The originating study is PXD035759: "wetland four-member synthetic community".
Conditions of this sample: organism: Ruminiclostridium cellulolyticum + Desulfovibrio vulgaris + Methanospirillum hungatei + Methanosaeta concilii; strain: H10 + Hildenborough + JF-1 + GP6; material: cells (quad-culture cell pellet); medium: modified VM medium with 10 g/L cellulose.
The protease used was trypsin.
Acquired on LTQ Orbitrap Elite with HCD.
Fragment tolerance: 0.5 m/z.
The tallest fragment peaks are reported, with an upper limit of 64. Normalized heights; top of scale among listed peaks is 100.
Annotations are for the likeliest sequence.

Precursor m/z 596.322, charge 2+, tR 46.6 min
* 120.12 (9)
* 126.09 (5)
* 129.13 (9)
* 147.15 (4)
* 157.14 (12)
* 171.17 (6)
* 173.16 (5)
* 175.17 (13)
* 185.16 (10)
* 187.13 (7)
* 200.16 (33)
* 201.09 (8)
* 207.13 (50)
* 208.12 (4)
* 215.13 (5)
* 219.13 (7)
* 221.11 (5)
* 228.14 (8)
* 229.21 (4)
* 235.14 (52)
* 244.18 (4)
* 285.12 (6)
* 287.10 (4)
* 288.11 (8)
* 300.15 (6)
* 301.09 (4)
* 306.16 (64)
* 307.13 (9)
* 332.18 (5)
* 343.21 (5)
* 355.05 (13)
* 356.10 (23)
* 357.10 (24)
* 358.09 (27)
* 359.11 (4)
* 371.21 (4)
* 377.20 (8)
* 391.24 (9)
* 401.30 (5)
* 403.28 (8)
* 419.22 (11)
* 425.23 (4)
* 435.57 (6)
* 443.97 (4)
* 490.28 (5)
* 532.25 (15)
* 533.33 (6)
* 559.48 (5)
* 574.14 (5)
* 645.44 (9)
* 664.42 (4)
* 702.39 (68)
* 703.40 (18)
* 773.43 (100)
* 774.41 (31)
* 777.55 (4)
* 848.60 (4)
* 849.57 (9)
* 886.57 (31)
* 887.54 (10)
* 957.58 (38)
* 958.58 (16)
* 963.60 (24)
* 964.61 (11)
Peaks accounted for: 120.12: imm. F | 157.14: y1-H2O | 175.17: y1 | 207.13: a2 | 235.14: b2 | 288.11: b3-H2O | 306.16: b3 | 391.24: a4 | 401.30: b4-H2O | 403.28: y3 | 419.22: b4 | 490.28: b5 | 532.25: y4 | 533.33: y4 M+1 | 645.44: y5 | 702.39: y6 | 703.40: y6 M+1 | 773.43: y7 | 774.41: y7 M+1 | 886.57: y8 | 887.54: y8 M+1 | 957.58: y9 | 958.58: y9 M+1
Putative peptide: SFAIAGIELDR
Posterior probability: 99%
PTMs: none | Molecular formula: C53H86N14O17 | Theoretical neutral mass: 1190.6295 Da | Cleavages seen: 8 of 10 | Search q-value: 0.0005 | Protein's organism: Ruminiclostridium cellulolyticum | Cleavage: one end was not made by the enzyme | Order taken from the database: S1-F2, L9-D10